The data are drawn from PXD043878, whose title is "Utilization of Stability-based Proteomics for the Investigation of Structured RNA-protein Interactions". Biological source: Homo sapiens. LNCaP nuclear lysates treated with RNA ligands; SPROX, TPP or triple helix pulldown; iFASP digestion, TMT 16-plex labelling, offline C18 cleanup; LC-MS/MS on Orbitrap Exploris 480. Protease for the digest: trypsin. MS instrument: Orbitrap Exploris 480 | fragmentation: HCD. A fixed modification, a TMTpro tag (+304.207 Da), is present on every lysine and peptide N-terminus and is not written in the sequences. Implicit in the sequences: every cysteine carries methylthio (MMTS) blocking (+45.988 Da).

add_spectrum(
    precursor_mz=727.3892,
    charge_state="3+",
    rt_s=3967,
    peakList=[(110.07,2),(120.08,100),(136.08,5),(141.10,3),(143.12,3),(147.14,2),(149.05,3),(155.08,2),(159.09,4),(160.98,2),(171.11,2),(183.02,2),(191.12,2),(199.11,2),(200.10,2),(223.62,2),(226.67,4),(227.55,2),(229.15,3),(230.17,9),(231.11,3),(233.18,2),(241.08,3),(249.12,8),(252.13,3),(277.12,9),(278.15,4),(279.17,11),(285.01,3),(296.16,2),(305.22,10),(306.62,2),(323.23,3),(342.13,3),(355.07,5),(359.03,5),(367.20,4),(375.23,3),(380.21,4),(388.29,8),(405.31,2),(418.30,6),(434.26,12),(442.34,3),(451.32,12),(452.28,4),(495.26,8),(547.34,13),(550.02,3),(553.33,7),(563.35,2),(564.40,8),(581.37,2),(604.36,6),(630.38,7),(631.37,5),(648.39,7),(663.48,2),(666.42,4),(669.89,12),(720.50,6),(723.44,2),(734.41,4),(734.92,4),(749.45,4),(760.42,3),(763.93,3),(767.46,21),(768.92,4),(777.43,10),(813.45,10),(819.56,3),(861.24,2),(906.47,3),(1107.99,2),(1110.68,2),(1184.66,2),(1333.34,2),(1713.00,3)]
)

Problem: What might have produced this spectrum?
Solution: ELTEEKESAFEFL
ID confidence: 99%
Lower-ranked matches: nothing close

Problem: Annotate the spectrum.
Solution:
ion	m/z
F immonium	120.08
b2	547.34
b1	434.26
b6^2	669.89
y2	279.17
cleaved tag	305.22
b9^2	813.45
b4	777.43
internal FE	277.12
internal FE-CO	249.12
b3	648.39
b3-H2O	630.38
b7^2 iso1	734.92
b8-H2O^2	768.92
b7^2	734.41
b5	906.47

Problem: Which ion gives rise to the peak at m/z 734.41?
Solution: The identity of the m/z 734.41 peak is b7^2: the first 7 residues (ELTEEKE), charge 2+.

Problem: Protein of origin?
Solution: Malate dehydrogenase, cytoplasmic (MDH1, P40925), residues 319 to 331.